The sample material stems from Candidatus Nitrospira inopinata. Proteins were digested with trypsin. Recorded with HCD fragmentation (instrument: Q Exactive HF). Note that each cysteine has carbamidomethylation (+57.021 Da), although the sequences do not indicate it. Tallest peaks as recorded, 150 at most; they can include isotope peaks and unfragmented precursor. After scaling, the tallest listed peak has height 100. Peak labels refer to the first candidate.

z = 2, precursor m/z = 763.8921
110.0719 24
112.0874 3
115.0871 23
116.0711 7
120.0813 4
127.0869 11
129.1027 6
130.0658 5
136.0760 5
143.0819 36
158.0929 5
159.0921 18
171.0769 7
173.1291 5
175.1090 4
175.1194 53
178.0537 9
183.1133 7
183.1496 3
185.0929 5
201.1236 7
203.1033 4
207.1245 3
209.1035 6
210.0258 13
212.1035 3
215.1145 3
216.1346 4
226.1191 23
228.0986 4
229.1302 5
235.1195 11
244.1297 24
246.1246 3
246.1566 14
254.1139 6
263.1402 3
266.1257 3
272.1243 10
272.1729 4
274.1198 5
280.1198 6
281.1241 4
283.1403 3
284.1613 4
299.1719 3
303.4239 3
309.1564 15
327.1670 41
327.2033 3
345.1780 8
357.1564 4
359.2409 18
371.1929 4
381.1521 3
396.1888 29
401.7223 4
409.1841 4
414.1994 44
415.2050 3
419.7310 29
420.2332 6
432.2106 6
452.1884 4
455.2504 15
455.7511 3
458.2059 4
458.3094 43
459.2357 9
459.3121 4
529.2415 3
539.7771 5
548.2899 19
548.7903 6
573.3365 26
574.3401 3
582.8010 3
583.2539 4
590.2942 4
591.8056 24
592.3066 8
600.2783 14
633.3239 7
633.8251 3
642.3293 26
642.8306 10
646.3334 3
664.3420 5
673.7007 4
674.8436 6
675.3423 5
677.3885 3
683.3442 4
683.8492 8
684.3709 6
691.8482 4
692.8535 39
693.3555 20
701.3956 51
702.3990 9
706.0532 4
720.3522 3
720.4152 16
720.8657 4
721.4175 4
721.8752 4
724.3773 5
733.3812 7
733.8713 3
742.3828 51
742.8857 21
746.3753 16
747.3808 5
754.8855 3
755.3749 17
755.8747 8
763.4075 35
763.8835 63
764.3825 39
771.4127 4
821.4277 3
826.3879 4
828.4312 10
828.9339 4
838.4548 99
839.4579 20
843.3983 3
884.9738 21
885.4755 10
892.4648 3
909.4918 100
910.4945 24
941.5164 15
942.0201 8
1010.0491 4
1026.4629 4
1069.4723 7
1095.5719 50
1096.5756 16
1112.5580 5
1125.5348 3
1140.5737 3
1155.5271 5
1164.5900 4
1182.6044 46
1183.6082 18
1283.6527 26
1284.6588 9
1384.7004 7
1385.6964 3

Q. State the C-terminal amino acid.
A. Arginine (R).

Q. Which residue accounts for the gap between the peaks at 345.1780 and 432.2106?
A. gap=87.0326; residue=serine (S); residue mass=87.0320

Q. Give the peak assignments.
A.
y1+ +R	175.1194
y2+ +A	246.1566
y3+ +L	359.2409
y4+ +V	458.3094
y5+ +D	573.3365
y6+ +Q	701.3956
y7+ +H	838.4548
y7++	419.7310
y8+ +A	909.4918
y8++	455.2504
y9+ +W	1095.5719
y9++	548.2899
y10+ +S	1182.6044
y10++	591.8056
y11+ +T	1283.6527
y11++	642.3293
y12+ +T	1384.7004
y12++	692.8535
b1+ +(carb)-V	143.0819
b2+ +T	244.1297
b3+ +T	345.1780
b4+ +S	432.2106
b7+ +WAH	826.3879
b9+ +QD	1069.4723
y1-NH3+	158.0929
y2-NH3+	229.1302
y6-NH3+	684.3709
y7-NH3+	821.4277
y8-NH3+	892.4648
y9-NH3++	539.7771
y10-H2O+	1164.5900
y10-H2O++	582.8010
y11-H2O++	633.3239
y12-H2O++	683.8492
b2-H2O+	226.1191
b3-H2O+	327.1670
b4-H2O+	414.1994
b5-H2O+	600.2783
a1+	115.0871
a2+	216.1346
precursor-H2O++	754.8855
precursor-NH3++	755.3749
internal TT-CO	175.1090
internal TT-H2O	185.0929
internal TT	203.1033
internal AH	209.1035
internal SW-CO	246.1246
internal HQ	266.1257
internal SW	274.1198
internal HQD	381.1521
internal AHQD	452.1884
immonium H	110.0719
immonium R-NH3	112.0874
immonium W	159.0921
b4-H2O+ iso1	415.2050
y7++ iso1	420.2332
y8++ iso1	455.7511
y4+ iso1	459.3121
y9++ iso1	548.7903
y5+ iso1	574.3401
y10++ iso1	592.3066
y11-H2O++ iso1	633.8251
y11++ iso1	642.8306
y12++ iso1	693.3555
y6+ iso1	702.3990
precursor-NH3++ iso1	755.8747
y7+ iso1	839.4579
y8+ iso1	910.4945
y9+ iso1	1096.5756
y10+ iso1	1183.6082
y11+ iso1	1284.6588
y12+ iso1	1385.6964

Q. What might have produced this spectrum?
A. (carb)-VTTSWAHQDVLAR
Chance of being right: 0.90

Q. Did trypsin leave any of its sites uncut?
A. The peptide contains none.

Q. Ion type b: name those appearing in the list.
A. b1, b2, b3, b4, b7 and b9.

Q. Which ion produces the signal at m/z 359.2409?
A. For m/z 359.2409, the assignment is y3+: the last 3 residues (LAR), charge 1+.

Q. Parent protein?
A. Nmd3 N-terminal domain-containing protein (NITINOP_2749, A0A0S4KWF8), residues 153 to 165.